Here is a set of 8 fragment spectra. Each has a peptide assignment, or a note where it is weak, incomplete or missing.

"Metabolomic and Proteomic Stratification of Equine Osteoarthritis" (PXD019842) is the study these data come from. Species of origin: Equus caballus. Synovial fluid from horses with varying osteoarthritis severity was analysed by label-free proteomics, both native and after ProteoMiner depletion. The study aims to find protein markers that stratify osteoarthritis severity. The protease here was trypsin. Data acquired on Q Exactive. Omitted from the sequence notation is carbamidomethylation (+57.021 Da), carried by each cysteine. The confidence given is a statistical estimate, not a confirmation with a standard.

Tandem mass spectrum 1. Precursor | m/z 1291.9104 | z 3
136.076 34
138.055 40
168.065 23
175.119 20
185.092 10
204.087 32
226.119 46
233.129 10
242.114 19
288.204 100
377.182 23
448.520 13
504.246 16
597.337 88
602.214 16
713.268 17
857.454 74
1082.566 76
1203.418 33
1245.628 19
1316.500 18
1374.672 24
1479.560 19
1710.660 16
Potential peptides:
- HSCQAECSNELYTEPSGYVSSLEYPQPYPPDLR [90%]
Matched intensity: 80%; Backbone bonds with an ion: 11 of 32; Protein: Complement C1r subcomponent (C1R, F6Z5L1); Organism: Equus caballus; Neutral mass: 3872.709 Da; Residues whose order the peaks leave open: H1-E6, C7-E10, T13-L22, P25-Q26, P27-Y28, P29-D31
Identified fragments:
| m/z | ion |
|---|---|
| 136.08 | Imm-Y |
| 175.12 | y1 |
| 185.09 | int. PS |
| 226.12 | int. PQ |
| 242.11 | int. PSG |
| 288.20 | y2 |
| 504.25 | int. PSGYV |
| 597.34 | y5 |
| 602.21 | b10(2+) |
| 713.27 | b6 |
| 857.45 | y7 |
| 1082.57 | y9 |
| 1203.42 | b10 |
| 1245.63 | y10 |
| 1316.50 | b11 |
| 1374.67 | y11 |
| 1479.56 | b12 |

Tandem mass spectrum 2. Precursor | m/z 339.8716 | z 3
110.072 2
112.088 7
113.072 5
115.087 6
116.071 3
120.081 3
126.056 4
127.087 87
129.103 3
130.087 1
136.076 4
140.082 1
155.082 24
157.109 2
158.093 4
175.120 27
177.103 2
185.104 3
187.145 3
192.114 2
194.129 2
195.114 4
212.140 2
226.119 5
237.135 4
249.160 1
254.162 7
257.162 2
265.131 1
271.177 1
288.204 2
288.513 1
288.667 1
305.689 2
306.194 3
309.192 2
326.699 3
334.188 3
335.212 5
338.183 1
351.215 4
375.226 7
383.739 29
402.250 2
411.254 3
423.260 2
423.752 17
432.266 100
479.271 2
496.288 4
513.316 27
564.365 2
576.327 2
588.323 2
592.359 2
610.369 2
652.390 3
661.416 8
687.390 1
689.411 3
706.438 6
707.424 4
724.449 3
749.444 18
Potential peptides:
- GPPPRPQLR [90%]
Matched intensity: 80%; Backbone bonds with an ion: 6 of 8; Neutral mass: 1016.593 Da; Residues whose order the peaks leave open: G1-P2, P6-Q7
Identified fragments:
| m/z | ion |
|---|---|
| 112.09 | Imm-R-NH3 |
| 127.09 | a2 |
| 155.08 | b2 |
| 157.11 | y1-H2O |
| 158.09 | y1-NH3 |
| 175.12 | y1 |
| 195.11 | int. PP |
| 226.12 | int. PQ |
| 254.16 | int. PR |
| 257.16 | y4(2+) |
| 271.18 | y2-NH3 |
| 288.20 | y2 |
| 288.51 | y7(3+) |
| 326.70 | y5-NH3(2+) |
| 335.21 | y5(2+) |
| 351.22 | int. PPR |
| 375.23 | y6-NH3(2+) |
| 383.74 | y6(2+) |
| 423.75 | y7-NH3(2+) |
| 432.27 | y7(2+) |
| 479.27 | int. PRPQ |
| 496.29 | y4-NH3 |
| 513.32 | y4 |
| 576.33 | int. PPRPQ |
| 592.36 | int. PRPQL |
| 652.39 | y5-NH3 |
| 689.41 | int. PPRPQL |
| 749.44 | y6-NH3 |

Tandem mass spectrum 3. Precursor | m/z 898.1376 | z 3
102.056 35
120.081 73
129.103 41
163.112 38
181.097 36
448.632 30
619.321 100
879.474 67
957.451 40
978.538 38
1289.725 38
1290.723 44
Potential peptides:
- AADKAELEEIAFDPTLVFIPAEFR [60%]
- anything else [40%]
Neutral mass: 2691.391 Da
Identified fragments:
| m/z | ion |
|---|---|
| 102.06 | Imm-E |
| 120.08 | Imm-F |
| 619.32 | y5 |
| 879.47 | y7 |
| 957.45 | b9 |
| 978.54 | y8 |
| 1289.73 | y11 |
| 1290.72 | y11 isotope |

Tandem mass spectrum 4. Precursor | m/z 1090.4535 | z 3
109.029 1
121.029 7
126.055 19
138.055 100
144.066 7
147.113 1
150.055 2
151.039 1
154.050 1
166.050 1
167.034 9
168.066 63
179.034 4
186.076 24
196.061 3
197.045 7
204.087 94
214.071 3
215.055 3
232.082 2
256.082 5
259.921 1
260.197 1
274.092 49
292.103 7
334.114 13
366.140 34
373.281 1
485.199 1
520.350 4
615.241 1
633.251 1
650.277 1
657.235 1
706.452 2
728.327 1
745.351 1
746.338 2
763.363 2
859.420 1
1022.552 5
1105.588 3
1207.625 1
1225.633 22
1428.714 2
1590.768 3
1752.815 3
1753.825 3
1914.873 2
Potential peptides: no reliable match
Neutral mass: 3268.339 Da

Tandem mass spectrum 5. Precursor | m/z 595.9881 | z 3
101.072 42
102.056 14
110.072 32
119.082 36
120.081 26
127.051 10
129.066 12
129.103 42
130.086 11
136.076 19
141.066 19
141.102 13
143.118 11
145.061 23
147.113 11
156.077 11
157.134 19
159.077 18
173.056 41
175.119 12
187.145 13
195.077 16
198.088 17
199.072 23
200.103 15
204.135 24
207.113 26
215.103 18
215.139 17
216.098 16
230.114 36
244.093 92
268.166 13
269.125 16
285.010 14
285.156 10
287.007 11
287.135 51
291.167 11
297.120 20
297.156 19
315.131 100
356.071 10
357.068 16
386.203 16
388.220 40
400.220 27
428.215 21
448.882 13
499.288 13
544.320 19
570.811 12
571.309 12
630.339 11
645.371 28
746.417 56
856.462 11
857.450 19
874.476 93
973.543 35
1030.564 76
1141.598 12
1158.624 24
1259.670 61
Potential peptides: unknown
Neutral mass: 1784.942 Da

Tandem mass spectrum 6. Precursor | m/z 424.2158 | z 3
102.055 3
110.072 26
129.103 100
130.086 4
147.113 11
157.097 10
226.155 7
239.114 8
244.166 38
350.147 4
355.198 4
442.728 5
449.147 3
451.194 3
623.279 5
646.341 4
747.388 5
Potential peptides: unassigned
Neutral mass: 1269.626 Da

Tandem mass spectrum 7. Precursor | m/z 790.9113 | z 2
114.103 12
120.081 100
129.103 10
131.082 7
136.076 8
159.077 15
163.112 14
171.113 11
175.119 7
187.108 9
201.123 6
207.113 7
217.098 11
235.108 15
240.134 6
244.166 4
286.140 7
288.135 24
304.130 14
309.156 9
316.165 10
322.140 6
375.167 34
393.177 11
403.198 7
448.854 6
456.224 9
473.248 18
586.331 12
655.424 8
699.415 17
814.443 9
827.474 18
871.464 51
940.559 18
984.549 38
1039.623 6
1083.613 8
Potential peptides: no peptide assigned
Neutral mass: 1579.808 Da

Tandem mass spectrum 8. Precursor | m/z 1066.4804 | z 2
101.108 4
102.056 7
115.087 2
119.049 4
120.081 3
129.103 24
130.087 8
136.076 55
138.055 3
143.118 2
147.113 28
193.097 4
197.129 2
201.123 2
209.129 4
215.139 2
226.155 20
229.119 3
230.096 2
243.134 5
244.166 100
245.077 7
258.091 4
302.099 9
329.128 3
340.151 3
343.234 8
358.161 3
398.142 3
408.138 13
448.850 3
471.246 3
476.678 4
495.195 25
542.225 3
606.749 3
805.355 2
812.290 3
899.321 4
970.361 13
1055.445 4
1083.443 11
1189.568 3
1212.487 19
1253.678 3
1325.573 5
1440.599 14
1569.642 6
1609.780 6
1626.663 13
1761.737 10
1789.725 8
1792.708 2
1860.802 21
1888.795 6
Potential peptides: no reliable match
Neutral mass: 2130.946 Da